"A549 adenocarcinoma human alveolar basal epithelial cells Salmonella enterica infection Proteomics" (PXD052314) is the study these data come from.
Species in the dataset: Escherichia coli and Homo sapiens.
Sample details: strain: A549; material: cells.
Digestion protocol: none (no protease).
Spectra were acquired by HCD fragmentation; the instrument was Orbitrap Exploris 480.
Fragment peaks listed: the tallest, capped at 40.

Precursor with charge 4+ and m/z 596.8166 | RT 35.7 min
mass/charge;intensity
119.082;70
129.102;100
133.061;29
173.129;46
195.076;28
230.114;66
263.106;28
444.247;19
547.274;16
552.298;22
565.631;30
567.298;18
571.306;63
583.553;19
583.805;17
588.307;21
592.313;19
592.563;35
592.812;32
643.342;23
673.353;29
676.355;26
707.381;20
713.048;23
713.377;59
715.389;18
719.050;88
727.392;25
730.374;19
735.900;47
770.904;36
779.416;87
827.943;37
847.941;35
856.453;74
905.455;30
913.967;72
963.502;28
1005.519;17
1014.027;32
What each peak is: 133.061 y1 +N; 715.389 y7; 643.342 y11++; 735.900 y13++ +GK; 779.416 y14++ +S; 827.943 y15++ +P; 552.298 y15+++; 856.453 y16++ +G; 571.306 y16+++; 913.967 y17++ +D; 963.502 y18++ +V; 1014.027 y19++ +T; 676.355 y19+++; 719.050 y20+++ +K; 230.114 b2 +TQ; 673.353 b6; 730.374 b7 +G; 727.392 y13-NH3++; 770.904 y14-NH3++; 847.941 y16-NH3++; 905.455 y17-NH3++; 1005.519 y19-NH3++; 592.313 parent-H2O++++; 592.563 parent-NH3++++; 444.247 KTVD internal; 592.812 parent-NH3++++ isotope
Best candidate: TQKTVDGPSGKLWRDGRGALQN (confident)
Modified residues: none
Molecular formula: C101H166N34O33
Precursor error: +0.7 ppm
Bond coverage: 11 of 21
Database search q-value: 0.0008
Organism: Homo sapiens
Neutral mass: 2383.237 Da
Residues the ladder does not order: T1-Q2, G10-K11, L12-D15, G16-Q21